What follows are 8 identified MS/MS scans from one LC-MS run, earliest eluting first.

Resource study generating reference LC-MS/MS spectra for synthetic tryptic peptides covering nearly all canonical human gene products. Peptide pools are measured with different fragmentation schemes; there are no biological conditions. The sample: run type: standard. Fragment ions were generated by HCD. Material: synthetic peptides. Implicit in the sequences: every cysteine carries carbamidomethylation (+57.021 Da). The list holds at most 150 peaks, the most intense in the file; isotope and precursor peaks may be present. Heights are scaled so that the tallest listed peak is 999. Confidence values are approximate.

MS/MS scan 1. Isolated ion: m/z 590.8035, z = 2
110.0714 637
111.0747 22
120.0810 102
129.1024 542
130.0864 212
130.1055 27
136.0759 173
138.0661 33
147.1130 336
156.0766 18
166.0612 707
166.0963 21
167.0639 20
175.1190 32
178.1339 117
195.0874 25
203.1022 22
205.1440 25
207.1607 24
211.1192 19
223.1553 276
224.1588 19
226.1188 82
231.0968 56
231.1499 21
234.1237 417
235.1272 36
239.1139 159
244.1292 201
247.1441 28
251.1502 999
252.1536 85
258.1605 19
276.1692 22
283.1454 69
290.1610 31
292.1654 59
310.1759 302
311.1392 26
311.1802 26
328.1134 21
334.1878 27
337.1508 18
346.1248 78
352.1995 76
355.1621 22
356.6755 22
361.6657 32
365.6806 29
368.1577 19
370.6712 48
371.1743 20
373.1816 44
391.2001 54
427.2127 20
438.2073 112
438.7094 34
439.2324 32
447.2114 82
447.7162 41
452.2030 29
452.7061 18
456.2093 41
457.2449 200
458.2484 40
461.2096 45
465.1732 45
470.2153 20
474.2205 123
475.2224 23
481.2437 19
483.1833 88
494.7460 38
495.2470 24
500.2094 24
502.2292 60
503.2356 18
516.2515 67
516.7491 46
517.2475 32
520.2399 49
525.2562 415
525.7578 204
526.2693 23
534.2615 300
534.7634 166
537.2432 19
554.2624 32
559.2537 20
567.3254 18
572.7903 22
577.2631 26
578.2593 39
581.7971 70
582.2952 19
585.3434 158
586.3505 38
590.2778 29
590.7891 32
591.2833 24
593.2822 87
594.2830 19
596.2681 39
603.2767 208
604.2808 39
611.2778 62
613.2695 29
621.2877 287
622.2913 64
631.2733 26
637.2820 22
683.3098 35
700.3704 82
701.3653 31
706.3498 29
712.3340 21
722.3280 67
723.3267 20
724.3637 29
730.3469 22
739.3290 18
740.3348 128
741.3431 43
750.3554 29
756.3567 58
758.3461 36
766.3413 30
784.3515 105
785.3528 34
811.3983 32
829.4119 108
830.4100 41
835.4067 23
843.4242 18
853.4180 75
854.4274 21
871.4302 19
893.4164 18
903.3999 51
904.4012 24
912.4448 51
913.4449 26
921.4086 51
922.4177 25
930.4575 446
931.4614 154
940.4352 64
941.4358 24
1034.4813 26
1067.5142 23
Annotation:
110.0714  H immonium
111.0747  H immonium 13C
120.0810  F immonium
129.1024  y1-H2O
130.0864  y1-NH3
130.1055  y1-H2O 13C
136.0759  Y immonium
147.1130  y1
203.1022  internal-TE-CO
211.1192  internal-HT-CO
223.1553  a2
224.1588  a2 13C
231.0968  internal-TE
239.1139  internal-HT
244.1292  internal-DK
251.1502  b2
252.1536  b2 13C
276.1692  internal-KF
283.1454  internal-FY-CO
292.1654  y2-H2O
310.1759  y2
311.1392  internal-FY
311.1802  y2 13C
328.1134  internal-TED-H2O
334.1878  b3-H2O
346.1248  internal-TED
352.1995  b3
368.1577  internal-HTE
391.2001  internal-DKF
427.2127  b7-H2O(2+)
439.2324  y3-H2O
457.2449  y3
458.2484  y3 13C
474.2205  internal-TEDK
475.2224  internal-TEDK 13C
481.2437  b4
483.1833  internal-HTED
520.2399  internal-EDKF
525.2562  y8-H2O(2+)
525.7578  y8-H2O(2+) 13C
534.2615  y8(2+)
534.7634  y8(2+) 13C
554.2624  internal-DKFY
567.3254  y4-H2O
578.2593  b5-H2O
581.7971  p-H2O(2+)
582.2952  p-H2O(2+) 13C
585.3434  y4
586.3505  y4 13C
596.2681  b5
700.3704  y5
706.3498  b6-H2O
724.3637  b6
811.3983  y6-H2O
829.4119  y6
830.4100  y6 13C
853.4180  b7-H2O
854.4274  b7-H2O 13C
871.4302  b7
912.4448  y7-H2O
913.4449  y7-H2O 13C
930.4575  y7
931.4614  y7 13C
1067.5142  y8
Likeliest peptide: IHTEDKFYK
Posterior probability: 99%
PTMs: none

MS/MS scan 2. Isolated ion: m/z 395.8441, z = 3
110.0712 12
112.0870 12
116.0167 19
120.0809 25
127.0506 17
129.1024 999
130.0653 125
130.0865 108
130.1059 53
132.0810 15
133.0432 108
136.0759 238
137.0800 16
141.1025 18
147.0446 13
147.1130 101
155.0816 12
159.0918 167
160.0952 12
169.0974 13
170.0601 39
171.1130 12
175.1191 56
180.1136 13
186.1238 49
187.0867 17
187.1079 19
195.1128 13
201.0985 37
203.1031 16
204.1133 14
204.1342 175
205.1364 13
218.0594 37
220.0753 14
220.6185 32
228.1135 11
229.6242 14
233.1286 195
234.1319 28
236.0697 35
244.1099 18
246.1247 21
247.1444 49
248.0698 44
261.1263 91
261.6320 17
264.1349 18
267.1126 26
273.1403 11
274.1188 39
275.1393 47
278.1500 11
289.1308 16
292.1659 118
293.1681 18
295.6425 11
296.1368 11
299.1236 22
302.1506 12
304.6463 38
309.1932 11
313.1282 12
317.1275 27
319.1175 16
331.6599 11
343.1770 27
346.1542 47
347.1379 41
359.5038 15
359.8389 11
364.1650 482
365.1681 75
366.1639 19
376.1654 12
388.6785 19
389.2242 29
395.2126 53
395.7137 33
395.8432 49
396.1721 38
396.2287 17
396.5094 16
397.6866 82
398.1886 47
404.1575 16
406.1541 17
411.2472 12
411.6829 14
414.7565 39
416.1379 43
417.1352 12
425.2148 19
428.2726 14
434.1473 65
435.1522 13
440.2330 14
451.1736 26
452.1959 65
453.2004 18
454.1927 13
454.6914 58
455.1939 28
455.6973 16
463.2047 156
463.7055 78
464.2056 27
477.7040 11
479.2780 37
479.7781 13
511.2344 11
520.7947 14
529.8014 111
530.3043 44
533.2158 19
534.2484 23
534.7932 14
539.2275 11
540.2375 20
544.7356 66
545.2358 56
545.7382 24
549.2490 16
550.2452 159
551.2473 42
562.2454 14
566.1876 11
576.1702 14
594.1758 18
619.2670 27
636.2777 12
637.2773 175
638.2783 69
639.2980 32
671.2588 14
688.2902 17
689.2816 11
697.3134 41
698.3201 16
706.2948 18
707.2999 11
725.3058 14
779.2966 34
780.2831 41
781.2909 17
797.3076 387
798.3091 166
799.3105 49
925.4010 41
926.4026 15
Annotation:
129.1024  y1-H2O
130.0865  y1-NH3
130.1059  y1-H2O 13C
133.0432  C(cam) immonium
136.0759  Y immonium
137.0800  Y immonium 13C
147.1130  y1
159.0918  W immonium
160.0952  W immonium 13C
186.1238  y2-H2O
187.1079  y2-NH3
195.1128  b3(2+)
204.1342  y2
205.1364  y2 13C
218.0594  internal-CG
220.0753  internal-CS-CO
233.1286  a2
234.1319  a2 13C
246.1247  internal-SW-CO
248.0698  internal-CS
261.1263  b2
267.1126  y4-NH3(2+)
274.1188  internal-SW
289.1308  internal-KC
292.1659  internal-YK
293.1681  internal-YK 13C
346.1542  y3-H2O
347.1379  y3-NH3
364.1650  y3
365.1681  y3 13C
376.1654  internal-KCS
395.8432  p(3+)
411.6829  b6(2+)
416.1379  internal-CSW-H2O
434.1473  internal-CSW
435.1522  internal-CSW 13C
452.1959  internal-YKC
453.2004  internal-YKC 13C
454.6914  y7-NH3(2+)
455.1939  y7-NH3(2+) 13C
455.6973  y7-NH3(2+) 13C2
463.2047  y7(2+)
463.7055  y7(2+) 13C
464.2056  y7(2+) 13C2
533.2158  y4-NH3
539.2275  internal-YKCS
544.7356  y8(2+)
545.2358  y8(2+) 13C
545.7382  y8(2+) 13C2
549.2490  b4
550.2452  y4
551.2473  y4 13C
562.2454  internal-KCSW
594.1758  internal-CSWC
619.2670  y5-H2O
636.2777  b5
637.2773  y5
638.2783  y5 13C
779.2966  y6-H2O
780.2831  y6-NH3
781.2909  y6-NH3 13C
797.3076  y6
798.3091  y6 13C
799.3105  y6 13C2
925.4010  y7
926.4026  y7 13C
Likeliest peptide: PYKCSWCGK
Posterior probability: 99%
PTMs: only the fixed ones

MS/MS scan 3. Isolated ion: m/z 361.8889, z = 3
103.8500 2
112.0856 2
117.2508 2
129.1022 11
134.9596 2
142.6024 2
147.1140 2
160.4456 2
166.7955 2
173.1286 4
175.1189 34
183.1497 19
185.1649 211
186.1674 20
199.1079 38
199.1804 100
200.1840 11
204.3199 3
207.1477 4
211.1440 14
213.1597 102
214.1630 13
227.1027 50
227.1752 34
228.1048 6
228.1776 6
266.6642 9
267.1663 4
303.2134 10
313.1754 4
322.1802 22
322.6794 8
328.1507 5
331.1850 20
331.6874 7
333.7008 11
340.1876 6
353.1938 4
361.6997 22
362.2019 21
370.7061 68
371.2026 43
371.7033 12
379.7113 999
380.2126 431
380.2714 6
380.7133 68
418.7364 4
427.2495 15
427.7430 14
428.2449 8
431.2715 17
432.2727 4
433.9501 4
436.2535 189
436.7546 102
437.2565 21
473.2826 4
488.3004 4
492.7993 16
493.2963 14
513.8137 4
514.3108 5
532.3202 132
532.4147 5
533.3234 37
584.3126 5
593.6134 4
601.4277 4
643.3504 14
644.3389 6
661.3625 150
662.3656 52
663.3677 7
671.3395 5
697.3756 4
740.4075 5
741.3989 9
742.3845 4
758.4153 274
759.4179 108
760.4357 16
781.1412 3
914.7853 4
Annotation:
112.0856  R-NH3 immonium
175.1189  y1
183.1497  internal-LP-CO
185.1649  a2
186.1674  a2 13C
199.1079  internal-PE-CO
199.1804  internal-LL-CO
200.1840  internal-LL-CO 13C
211.1440  internal-LP
213.1597  b2
214.1630  b2 13C
227.1027  internal-PE
227.1752  internal-LL
228.1048  internal-PE 13C
228.1776  internal-LL 13C
266.6642  y4(2+)
267.1663  y4(2+) 13C
303.2134  y2
322.1802  y5-H2O(2+)
322.6794  y5-H2O(2+) 13C
328.1507  internal-PET
331.1850  y5(2+)
331.6874  y5(2+) 13C
340.1876  internal-LPE
370.7061  y6-H2O(2+)
379.7113  y6(2+)
380.2126  y6(2+) 13C
380.7133  y6(2+) 13C2
427.2495  y7-H2O(2+)
427.7430  y7-NH3(2+)
428.2449  y7-NH3(2+) 13C
431.2715  y3
432.2727  y3 13C
436.2535  y7(2+)
436.7546  y7(2+) 13C
437.2565  y7(2+) 13C2
492.7993  y8(2+)
493.2963  y8(2+) 13C
514.3108  y4-H2O
532.3202  y4
533.3234  y4 13C
643.3504  y5-H2O
644.3389  y5-NH3
661.3625  y5
662.3656  y5 13C
663.3677  y5 13C2
740.4075  y6-H2O
758.4153  y6
759.4179  y6 13C
Likeliest peptide: VLLPETQKR
Posterior probability: 99%
PTMs: none

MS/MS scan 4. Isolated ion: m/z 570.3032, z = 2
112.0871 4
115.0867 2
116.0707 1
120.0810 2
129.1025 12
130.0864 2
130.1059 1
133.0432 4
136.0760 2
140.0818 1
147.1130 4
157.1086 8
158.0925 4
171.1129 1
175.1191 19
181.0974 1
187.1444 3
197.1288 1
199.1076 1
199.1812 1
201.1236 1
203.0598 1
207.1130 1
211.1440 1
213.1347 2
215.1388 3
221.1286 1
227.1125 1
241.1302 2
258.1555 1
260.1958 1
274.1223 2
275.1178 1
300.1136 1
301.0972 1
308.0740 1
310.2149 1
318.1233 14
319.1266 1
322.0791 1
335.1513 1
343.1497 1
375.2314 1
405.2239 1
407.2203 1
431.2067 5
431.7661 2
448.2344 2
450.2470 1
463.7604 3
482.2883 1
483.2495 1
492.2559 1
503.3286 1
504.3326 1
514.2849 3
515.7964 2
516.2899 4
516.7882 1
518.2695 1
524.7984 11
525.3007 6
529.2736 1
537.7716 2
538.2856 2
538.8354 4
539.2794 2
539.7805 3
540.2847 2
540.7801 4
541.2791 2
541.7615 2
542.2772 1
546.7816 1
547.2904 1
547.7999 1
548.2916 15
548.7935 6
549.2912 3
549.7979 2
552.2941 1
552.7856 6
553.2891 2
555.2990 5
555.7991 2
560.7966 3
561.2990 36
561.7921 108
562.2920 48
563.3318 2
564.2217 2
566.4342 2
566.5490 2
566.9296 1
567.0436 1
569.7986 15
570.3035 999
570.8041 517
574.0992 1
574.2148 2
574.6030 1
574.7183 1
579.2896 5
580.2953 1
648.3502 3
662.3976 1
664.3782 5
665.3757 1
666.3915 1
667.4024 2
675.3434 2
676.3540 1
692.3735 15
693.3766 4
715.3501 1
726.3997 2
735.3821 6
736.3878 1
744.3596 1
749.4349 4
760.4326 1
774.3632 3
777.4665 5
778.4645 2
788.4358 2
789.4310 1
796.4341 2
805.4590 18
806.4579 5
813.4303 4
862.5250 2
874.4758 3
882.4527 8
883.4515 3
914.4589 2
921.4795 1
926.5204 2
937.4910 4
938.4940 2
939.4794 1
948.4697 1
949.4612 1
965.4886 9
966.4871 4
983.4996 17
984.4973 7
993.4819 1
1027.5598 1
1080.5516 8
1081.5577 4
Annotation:
112.0871  R-NH3 immonium
120.0810  F immonium
133.0432  C(cam) immonium
157.1086  y1-H2O
158.0925  y1-NH3
175.1191  y1
201.1236  internal-SI
241.1302  b2-NH3
258.1555  b2
274.1223  internal-LC
318.1233  y2-NH3
319.1266  y2-NH3 13C
335.1513  y2
405.2239  b3
431.2067  y3-NH3
448.2344  y3
483.2495  b8(2+)
492.2559  b4
561.2990  p-H2O(2+)
561.7921  p-NH3(2+)
562.2920  p-NH3(2+) 13C
570.3035  p(2+)
570.8041  p(2+) 13C
579.2896  b5
580.2953  b5 13C
648.3502  y5
664.3782  a6
665.3757  a6 13C
675.3434  b6-NH3
692.3735  b6
693.3766  b6 13C
735.3821  y6
736.3878  y6 13C
777.4665  a7
778.4645  a7 13C
788.4358  b7-NH3
805.4590  b7
806.4579  b7 13C
882.4527  y7
883.4515  y7 13C
937.4910  a8
938.4940  a8 13C
948.4697  b8-NH3
965.4886  b8
966.4871  b8 13C
983.4996  y8
984.4973  y8 13C
Likeliest peptide: RTFSSILCR
Posterior probability: 99%
PTMs: only the fixed ones

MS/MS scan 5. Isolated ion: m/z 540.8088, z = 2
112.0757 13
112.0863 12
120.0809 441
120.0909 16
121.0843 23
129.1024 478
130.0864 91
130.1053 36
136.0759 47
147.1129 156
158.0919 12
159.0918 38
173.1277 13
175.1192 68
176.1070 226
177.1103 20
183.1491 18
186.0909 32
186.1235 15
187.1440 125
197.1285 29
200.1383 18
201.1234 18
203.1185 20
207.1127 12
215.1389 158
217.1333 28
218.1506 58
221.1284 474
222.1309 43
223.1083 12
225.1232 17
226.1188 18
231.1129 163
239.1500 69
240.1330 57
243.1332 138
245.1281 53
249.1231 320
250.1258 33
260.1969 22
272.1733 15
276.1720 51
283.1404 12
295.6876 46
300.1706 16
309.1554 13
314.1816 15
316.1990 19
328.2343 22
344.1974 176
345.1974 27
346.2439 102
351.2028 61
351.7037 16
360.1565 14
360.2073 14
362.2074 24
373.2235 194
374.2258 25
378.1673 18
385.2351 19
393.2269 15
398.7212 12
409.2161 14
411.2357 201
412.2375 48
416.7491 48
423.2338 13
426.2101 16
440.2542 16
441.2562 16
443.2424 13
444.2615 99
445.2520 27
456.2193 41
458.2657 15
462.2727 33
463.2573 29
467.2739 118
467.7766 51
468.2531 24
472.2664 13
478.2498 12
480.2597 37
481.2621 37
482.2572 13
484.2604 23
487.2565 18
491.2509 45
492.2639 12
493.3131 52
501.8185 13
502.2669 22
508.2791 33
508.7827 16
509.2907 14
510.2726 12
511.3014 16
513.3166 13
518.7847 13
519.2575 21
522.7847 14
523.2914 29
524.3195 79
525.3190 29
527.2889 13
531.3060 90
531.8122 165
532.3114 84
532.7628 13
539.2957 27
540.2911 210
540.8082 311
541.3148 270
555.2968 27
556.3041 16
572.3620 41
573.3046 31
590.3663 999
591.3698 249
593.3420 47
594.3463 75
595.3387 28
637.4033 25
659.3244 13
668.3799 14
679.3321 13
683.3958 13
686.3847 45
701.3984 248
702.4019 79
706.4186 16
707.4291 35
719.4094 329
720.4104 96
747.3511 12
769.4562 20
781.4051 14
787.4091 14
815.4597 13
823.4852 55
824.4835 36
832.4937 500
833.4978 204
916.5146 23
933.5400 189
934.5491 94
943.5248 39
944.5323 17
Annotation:
120.0809  F immonium
121.0843  F immonium 13C
129.1024  y1-H2O
130.0864  y1-NH3
130.1053  y1-H2O 13C
147.1129  y1
187.1440  internal-TI-CO
197.1285  internal-TI-H2O
200.1383  y2-H2O
201.1234  y2-NH3
215.1389  internal-TI
217.1333  internal-PF-CO
218.1506  y2
221.1284  a2
222.1309  a2 13C
225.1232  internal-IE-H2O
231.1129  b2-H2O
243.1332  internal-IE
245.1281  internal-PF
249.1231  b2
250.1258  b2 13C
276.1720  internal-FK
295.6876  y5(2+)
328.2343  y3-H2O
344.1974  b3-H2O
345.1974  b3-H2O 13C
346.2439  y3
351.2028  y6-H2O(2+)
351.7037  y6-H2O(2+) 13C
360.2073  y6(2+)
362.2074  b3
373.2235  internal-PFK
374.2258  internal-PFK 13C
416.7491  y7(2+)
423.2338  b7-H2O(2+)
444.2615  internal-PFKA
458.2657  y8-H2O(2+)
463.2573  a4
467.2739  y8(2+)
467.7766  y8(2+) 13C
487.2565  internal-IEPF
491.2509  b4
493.3131  y4
502.2669  internal-EPFK
540.8082  p(2+)
541.3148  p(2+) 13C
590.3663  y5
591.3698  y5 13C
701.3984  y6-H2O
702.4019  y6-H2O 13C
719.4094  y6
720.4104  y6 13C
815.4597  y7-NH3
832.4937  y7
833.4978  y7 13C
916.5146  y8-NH3
933.5400  y8
934.5491  y8 13C
Likeliest peptide: FTIEPFKAK
Posterior probability: 99%
PTMs: none

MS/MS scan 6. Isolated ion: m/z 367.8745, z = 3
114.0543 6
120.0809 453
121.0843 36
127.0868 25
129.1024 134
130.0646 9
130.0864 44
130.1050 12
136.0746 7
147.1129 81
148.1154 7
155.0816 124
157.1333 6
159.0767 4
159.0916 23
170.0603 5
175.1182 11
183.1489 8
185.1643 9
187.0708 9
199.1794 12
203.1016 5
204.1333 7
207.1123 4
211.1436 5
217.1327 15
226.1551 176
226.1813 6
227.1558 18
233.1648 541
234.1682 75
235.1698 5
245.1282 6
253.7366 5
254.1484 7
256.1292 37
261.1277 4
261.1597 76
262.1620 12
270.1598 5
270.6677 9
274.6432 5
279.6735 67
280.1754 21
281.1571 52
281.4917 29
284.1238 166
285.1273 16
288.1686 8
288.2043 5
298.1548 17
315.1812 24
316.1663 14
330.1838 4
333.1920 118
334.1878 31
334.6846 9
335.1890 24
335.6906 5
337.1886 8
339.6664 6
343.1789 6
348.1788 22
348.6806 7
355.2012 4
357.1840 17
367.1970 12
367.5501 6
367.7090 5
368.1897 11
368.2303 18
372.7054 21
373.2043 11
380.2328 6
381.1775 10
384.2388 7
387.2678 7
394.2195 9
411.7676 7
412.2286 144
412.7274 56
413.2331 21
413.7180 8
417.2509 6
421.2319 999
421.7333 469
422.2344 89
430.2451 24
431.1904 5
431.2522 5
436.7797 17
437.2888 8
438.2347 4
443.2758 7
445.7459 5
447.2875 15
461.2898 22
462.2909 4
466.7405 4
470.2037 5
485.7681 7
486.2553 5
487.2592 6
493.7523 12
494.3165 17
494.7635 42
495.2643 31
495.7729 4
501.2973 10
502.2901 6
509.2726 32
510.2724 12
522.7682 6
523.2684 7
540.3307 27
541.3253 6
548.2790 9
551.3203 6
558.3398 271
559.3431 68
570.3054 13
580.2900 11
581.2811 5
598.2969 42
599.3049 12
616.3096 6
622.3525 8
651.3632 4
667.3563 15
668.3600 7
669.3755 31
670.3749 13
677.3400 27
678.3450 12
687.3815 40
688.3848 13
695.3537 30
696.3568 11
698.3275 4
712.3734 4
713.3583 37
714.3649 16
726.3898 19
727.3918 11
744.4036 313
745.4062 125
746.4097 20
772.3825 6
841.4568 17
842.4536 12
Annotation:
120.0809  F immonium
121.0843  F immonium 13C
127.0868  internal-PG-CO
129.1024  y1-H2O
130.0864  y1-NH3
130.1050  y1-H2O 13C
147.1129  y1
148.1154  y1 13C
155.0816  internal-PG
159.0767  internal-GE-CO
159.0916  W immonium
187.0708  internal-GE
217.1327  internal-FP-CO
226.1551  internal-PK
227.1558  internal-PK 13C
233.1648  a2
234.1682  a2 13C
235.1698  a2 13C2
245.1282  internal-FP
261.1597  b2
262.1620  b2 13C
279.6735  y4(2+)
280.1754  y4(2+) 13C
281.1571  y7(3+)
281.4917  y7(3+) 13C
284.1238  internal-PGE
285.1273  internal-PGE 13C
315.1812  y2-H2O
316.1663  y2-NH3
333.1920  y2
372.7054  y6(2+)
373.2043  y6(2+) 13C
381.1775  internal-PGEP
412.2286  y7-H2O(2+)
412.7274  y7-H2O(2+) 13C
413.2331  y7-H2O(2+) 13C2
421.2319  y7(2+)
421.7333  y7(2+) 13C
422.2344  y7(2+) 13C2
431.1904  internal-FPGE
443.2758  y3-H2O
461.2898  y3
462.2909  y3 13C
486.2553  y8-NH3(2+)
494.7635  y8(2+)
495.2643  y8(2+) 13C
509.2726  internal-PGEPK
510.2724  internal-PGEPK 13C
540.3307  y4-H2O
558.3398  y4
559.3431  y4 13C
669.3755  y5-H2O
670.3749  y5-H2O 13C
687.3815  y5
688.3848  y5 13C
695.3537  internal-PGEPKW
696.3568  internal-PGEPKW 13C
726.3898  y6-H2O
727.3918  y6-H2O 13C
744.4036  y6
745.4062  y6 13C
746.4097  y6 13C2
841.4568  y7
842.4536  y7 13C
Likeliest peptide: LFPGEPKWK
Posterior probability: 99%
PTMs: none

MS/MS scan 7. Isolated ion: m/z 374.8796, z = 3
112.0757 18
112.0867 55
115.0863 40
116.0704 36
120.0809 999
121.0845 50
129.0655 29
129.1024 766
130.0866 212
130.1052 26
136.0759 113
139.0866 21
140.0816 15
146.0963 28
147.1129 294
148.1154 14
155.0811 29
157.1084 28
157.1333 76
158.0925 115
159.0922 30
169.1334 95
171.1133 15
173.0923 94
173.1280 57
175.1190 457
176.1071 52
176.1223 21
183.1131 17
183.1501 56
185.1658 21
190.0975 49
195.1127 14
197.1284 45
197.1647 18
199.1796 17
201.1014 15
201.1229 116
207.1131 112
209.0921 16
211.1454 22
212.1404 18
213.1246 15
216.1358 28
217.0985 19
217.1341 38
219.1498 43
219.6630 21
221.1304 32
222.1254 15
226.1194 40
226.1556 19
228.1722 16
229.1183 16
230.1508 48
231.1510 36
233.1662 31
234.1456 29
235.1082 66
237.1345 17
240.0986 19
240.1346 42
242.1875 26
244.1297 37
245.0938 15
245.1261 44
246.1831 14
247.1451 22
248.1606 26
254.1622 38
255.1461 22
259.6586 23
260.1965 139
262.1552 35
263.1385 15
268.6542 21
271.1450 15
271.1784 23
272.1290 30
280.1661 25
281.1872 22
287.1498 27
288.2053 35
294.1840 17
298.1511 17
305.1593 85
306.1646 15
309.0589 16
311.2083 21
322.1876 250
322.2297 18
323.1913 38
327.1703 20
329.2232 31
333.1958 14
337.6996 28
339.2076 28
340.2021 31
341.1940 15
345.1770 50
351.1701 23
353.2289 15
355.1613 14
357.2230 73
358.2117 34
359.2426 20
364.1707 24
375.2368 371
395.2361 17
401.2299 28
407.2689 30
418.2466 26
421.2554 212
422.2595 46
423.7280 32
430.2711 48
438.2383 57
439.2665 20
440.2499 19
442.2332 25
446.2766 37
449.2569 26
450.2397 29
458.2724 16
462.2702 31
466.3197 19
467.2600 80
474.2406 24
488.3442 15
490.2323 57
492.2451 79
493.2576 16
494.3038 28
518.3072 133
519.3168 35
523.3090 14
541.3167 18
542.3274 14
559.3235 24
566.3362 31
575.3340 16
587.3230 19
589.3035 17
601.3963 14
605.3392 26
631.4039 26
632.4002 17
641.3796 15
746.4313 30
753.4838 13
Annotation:
112.0867  R-NH3 immonium
120.0809  F immonium
121.0845  F immonium 13C
157.1084  y1-H2O
158.0925  y1-NH3
175.1190  y1
176.1223  y1 13C
221.1304  a2
259.6586  y4(2+)
305.1593  y2-NH3
306.1646  y2-NH3 13C
322.1876  y2
323.1913  y2 13C
345.1770  internal-TKD
401.2299  b7(2+)
421.2554  y3
422.2595  y3 13C
474.2406  b4-H2O
492.2451  b4
518.3072  y4
587.3230  b5-H2O
605.3392  b5
746.4313  y6
Likeliest peptide: FTKDLPVFR
Posterior probability: 90%
PTMs: none

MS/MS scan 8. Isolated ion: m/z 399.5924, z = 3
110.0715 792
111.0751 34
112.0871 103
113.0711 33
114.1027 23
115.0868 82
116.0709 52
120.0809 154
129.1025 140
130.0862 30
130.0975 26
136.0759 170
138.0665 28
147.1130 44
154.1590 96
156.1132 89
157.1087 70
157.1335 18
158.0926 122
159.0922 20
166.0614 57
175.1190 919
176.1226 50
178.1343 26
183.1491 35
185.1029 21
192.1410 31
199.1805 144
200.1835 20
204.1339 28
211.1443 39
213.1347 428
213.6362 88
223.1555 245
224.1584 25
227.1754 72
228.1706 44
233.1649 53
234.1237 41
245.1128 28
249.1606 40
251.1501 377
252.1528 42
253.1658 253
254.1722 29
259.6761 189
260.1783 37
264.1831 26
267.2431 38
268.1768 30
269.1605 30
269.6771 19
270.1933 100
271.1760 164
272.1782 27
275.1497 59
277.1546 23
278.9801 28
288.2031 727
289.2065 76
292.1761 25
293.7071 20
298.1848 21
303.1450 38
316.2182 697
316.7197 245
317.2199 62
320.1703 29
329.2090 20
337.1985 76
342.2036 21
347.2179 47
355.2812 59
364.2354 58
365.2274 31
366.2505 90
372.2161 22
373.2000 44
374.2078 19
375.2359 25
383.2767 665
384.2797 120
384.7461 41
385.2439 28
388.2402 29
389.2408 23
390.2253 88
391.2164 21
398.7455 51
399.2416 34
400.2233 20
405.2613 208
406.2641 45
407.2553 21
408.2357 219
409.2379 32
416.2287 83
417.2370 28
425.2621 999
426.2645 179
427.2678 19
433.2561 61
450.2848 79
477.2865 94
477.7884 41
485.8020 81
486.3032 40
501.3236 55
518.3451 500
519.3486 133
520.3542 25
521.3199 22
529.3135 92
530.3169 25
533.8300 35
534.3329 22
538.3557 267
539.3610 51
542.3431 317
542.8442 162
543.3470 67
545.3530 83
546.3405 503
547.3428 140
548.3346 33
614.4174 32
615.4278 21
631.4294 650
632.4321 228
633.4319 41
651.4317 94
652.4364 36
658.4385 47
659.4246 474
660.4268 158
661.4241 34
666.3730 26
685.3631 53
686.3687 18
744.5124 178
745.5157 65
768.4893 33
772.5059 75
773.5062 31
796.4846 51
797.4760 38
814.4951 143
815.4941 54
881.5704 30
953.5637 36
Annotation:
110.0715  H immonium
111.0751  H immonium 13C
112.0871  R-NH3 immonium
136.0759  Y immonium
157.1087  y1-H2O
158.0926  y1-NH3
175.1190  y1
176.1226  y1 13C
192.1410  b3(2+)
199.1805  a2
200.1835  a2 13C
213.1347  y3(2+)
213.6362  y3(2+) 13C
223.1555  internal-IH-CO
224.1584  internal-IH-CO 13C
227.1754  b2
249.1606  internal-YL-CO
251.1501  internal-IH
252.1528  internal-IH 13C
269.6771  y4(2+)
270.1933  y2-H2O
271.1760  y2-NH3
272.1782  y2-NH3 13C
277.1546  internal-YL
288.2031  y2
289.2065  y2 13C
292.1761  internal-RY-CO
320.1703  internal-RY
355.2812  a3
364.2354  internal-LIH
366.2505  b3-NH3
383.2767  b3
384.2797  b3 13C
408.2357  y3-NH3
409.2379  y3-NH3 13C
425.2621  y3
426.2645  y3 13C
427.2678  y3 13C2
433.2561  internal-LRY
477.2865  y7-NH3(2+)
477.7884  y7-NH3(2+) 13C
485.8020  y7(2+)
486.3032  y7(2+) 13C
518.3451  a4
519.3486  a4 13C
520.3542  a4 13C2
521.3199  y4-NH3
529.3135  b4-NH3
530.3169  b4-NH3 13C
533.8300  y8-NH3(2+)
534.3329  y8-NH3(2+) 13C
542.3431  y8(2+)
542.8442  y8(2+) 13C
543.3470  y8(2+) 13C2
546.3405  b4
547.3428  b4 13C
631.4294  a5
632.4321  a5 13C
633.4319  a5 13C2
651.4317  y5
652.4364  y5 13C
659.4246  b5
660.4268  b5 13C
661.4241  b5 13C2
744.5124  a6
745.5157  a6 13C
772.5059  b6
773.5062  b6 13C
814.4951  y6
815.4941  y6 13C
953.5637  y7-NH3
Likeliest peptide: LLRYLIHLR
Posterior probability: 99%
PTMs: none